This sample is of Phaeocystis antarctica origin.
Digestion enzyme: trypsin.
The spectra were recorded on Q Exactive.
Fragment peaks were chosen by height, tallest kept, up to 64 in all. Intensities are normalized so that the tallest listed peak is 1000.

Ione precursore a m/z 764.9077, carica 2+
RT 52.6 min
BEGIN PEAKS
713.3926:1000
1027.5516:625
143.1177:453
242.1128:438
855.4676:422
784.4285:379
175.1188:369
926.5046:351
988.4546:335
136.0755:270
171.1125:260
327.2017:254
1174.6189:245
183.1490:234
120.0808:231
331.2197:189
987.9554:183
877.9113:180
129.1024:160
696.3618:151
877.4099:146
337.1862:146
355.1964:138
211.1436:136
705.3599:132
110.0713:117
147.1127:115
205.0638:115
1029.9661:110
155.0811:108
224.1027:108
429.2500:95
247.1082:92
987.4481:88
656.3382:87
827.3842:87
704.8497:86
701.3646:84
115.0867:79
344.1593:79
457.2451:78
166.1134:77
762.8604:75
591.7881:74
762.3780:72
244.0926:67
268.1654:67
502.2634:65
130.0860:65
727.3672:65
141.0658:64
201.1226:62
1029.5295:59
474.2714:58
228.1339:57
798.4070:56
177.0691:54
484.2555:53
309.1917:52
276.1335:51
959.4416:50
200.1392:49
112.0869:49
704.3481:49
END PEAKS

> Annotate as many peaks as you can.
| m/z | ion |
|---|---|
| 175.1188 | y1 |
| 713.3926 | y7 |
| 784.4285 | y8 |
| 855.4676 | y9 |
| 926.5046 | y10 |
| 1027.5516 | y11 |
| 1174.6189 | y12 |
| 242.1128 | b3 |
| 355.1964 | b4 |
| 502.2634 | b5 |
| 696.3618 | y7-NH3 |
| 224.1027 | b3-H2O |
| 337.1862 | b4-H2O |
| 484.2555 | b5-H2O |
| 656.3382 | b7-H2O |
| 798.4070 | b9-H2O |
| 327.2017 | a4 |
| 474.2714 | a5 |
| 143.1177 | internal AV-CO |
| 155.0811 | internal GP |
| 171.1125 | internal AV |
| 183.1490 | internal PL-CO |
| 211.1436 | internal PL |
| 268.1654 | internal GPL |
| 112.0869 | imm(R-NH3) |
| 120.0808 | imm(F) |

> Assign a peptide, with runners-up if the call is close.
SGPLFTAAAPPSSAVR [99%]

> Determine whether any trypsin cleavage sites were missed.
The peptide contains none.